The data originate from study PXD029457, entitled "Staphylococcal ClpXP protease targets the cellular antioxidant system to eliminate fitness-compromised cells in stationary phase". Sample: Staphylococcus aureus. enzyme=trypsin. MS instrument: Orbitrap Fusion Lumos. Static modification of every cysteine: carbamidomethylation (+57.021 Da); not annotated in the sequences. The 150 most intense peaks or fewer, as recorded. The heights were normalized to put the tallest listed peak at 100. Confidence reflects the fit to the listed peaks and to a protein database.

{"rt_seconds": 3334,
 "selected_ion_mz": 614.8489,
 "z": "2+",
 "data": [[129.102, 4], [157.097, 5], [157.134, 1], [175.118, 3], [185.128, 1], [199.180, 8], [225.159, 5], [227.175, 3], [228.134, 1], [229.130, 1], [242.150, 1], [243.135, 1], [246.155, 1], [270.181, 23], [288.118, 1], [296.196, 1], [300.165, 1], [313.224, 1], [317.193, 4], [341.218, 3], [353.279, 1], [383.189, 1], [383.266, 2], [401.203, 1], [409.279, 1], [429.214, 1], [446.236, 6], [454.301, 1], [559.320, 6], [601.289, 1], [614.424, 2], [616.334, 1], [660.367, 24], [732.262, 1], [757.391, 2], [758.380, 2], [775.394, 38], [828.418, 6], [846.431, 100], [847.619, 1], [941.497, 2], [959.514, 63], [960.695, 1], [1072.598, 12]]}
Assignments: 129.102 = a2, 157.097 = b2, 157.134 = int. IA-28, 175.118 = y1, 185.128 = int. IA, 199.180 = int. II-28, 227.175 = int. II, 229.130 = y2-17, 243.135 = int. IE, 246.155 = y2, 270.181 = b3, 288.118 = int. ADT, 300.165 = y3-17, 317.193 = y3, 383.266 = b4, 401.203 = int. IADT, 429.214 = y4-17, 446.236 = y4, 454.301 = b5, 559.320 = y5, 660.367 = y6, 775.394 = y7, 828.418 = y8-18, 846.431 = y8, 941.497 = y9-18, 959.514 = y9, 1072.598 = y10
Plausible peptides:
* GVIIADTIEAAR, probability 0.99
Formula: C53H93N15O18
Calculated monoisotopic mass: 1227.6823 Da
Mass error: +0.8 ppm
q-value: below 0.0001
Protein match: Phosphoribosylamine--glycine ligase (purD, P65895)
Protein positions: 153-164
Residues the ladder does not order: G1-V2